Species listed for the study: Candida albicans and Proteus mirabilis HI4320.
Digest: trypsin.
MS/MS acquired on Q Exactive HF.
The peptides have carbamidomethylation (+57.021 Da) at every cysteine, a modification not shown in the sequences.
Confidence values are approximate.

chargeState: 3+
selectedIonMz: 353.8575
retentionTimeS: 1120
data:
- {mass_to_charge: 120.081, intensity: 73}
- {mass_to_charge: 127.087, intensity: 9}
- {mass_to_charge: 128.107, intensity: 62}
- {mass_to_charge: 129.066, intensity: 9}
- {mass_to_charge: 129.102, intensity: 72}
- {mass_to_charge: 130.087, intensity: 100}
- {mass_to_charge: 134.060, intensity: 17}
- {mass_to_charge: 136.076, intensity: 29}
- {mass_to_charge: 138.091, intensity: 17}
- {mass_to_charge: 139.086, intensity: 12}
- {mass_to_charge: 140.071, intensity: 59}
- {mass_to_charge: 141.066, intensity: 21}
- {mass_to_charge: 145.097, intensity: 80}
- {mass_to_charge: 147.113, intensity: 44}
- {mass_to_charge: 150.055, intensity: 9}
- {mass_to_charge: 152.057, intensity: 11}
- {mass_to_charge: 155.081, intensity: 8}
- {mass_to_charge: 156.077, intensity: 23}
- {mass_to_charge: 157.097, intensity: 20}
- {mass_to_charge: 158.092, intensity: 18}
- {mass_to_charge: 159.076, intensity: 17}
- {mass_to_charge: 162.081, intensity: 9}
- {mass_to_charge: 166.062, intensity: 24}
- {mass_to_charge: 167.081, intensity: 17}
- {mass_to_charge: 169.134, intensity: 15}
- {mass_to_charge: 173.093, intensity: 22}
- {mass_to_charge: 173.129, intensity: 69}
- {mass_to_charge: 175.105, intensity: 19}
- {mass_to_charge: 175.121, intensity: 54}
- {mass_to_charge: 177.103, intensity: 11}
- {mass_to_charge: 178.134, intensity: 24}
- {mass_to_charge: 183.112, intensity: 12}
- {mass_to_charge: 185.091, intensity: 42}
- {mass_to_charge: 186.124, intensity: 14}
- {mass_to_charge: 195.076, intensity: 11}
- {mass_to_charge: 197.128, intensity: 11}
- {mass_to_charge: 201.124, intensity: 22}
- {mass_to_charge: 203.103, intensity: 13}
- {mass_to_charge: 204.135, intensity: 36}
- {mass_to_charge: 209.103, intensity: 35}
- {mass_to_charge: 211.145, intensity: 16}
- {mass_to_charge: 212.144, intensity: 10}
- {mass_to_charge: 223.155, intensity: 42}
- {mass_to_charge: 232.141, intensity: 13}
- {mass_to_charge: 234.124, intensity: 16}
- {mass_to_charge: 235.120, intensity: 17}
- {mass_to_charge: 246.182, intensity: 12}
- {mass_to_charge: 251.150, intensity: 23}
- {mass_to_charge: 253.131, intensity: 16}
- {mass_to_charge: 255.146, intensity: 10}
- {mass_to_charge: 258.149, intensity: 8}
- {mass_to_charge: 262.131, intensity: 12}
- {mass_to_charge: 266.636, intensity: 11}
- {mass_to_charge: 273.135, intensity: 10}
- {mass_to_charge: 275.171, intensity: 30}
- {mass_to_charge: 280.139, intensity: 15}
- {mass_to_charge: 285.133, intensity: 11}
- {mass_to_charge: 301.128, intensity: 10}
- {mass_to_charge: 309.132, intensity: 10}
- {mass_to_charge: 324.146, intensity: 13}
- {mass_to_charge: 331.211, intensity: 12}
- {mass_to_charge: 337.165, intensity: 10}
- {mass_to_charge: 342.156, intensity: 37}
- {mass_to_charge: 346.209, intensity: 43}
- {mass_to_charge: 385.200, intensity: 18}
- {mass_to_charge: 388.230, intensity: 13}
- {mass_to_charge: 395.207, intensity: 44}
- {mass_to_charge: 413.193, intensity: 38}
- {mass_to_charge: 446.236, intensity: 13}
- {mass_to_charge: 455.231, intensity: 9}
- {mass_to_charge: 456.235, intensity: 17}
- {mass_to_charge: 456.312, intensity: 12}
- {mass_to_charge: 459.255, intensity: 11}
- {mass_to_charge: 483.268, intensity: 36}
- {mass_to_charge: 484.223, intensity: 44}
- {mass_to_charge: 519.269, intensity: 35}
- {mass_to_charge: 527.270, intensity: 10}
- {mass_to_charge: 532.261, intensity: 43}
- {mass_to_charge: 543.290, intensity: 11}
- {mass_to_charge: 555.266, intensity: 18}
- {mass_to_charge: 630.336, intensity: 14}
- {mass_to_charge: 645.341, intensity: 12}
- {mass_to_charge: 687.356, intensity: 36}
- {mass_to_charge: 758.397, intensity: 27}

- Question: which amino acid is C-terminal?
  The residue is lysine (K).

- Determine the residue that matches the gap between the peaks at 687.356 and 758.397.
  That is a gap of 71.041, so it matches alanine (A) (residue mass 71.037).

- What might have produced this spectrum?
  VTTAGFHAAGK (prob. 0.99)

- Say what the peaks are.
  120.08	F immonium
129.10	y1-H2O
130.09	y1-NH3
138.09	y3²⁺
147.11	y1
173.13	a2
183.11	b2-H2O
186.12	y2-H2O
201.12	b2
204.14	y2
258.15	y3-NH3
275.17	y3
280.14	internal HAA
337.17	internal HAAG
342.16	internal GFH
346.21	y4
413.19	internal AGFH
483.27	y5
630.34	y6
687.36	y7
758.40	y8

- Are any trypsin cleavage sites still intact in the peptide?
  There are none.